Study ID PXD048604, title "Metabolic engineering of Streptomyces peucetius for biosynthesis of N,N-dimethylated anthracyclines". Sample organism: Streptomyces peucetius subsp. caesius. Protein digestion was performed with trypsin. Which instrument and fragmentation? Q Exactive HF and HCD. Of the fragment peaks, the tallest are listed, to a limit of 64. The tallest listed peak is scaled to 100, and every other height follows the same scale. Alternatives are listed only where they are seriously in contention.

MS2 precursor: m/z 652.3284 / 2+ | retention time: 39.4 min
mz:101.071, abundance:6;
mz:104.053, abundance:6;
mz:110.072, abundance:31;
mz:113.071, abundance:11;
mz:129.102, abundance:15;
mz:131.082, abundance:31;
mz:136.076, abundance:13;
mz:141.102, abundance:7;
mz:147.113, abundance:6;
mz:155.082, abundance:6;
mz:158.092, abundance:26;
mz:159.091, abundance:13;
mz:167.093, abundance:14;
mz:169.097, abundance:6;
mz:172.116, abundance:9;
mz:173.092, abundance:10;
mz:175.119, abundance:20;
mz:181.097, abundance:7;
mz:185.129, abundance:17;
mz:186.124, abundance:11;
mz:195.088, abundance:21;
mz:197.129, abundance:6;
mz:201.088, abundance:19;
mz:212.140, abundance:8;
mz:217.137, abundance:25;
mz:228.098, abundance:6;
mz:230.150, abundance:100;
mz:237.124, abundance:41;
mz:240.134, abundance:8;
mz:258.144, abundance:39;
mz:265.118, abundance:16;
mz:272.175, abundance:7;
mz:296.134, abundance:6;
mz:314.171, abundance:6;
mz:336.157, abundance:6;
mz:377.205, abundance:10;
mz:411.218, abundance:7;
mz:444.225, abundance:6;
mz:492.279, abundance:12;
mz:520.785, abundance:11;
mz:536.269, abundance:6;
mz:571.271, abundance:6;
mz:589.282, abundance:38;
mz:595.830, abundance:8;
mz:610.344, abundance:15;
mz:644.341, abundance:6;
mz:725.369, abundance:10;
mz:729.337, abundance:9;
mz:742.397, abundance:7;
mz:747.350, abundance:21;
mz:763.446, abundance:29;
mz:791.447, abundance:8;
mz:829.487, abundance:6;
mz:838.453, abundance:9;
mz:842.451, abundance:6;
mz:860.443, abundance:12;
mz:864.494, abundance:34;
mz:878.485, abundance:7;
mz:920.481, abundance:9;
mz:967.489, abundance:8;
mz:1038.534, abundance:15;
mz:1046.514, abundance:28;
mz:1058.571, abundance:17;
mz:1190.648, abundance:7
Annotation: {"y1": 147.113, "y3": 377.205, "y5": 589.282, "y7": 747.350, "y8": 860.443, "y9": 1046.514, "b2": 258.144, "b3": 444.225, "y1-H2O": 129.102, "y5-H2O": 571.271, "y7-H2O": 729.337, "b2-H2O": 240.134, "a1": 131.082, "a2": 230.150, "immonium W": 159.091}
First choice: [Carbamidomethyl]-TVWLGTPDTEK (doubtful)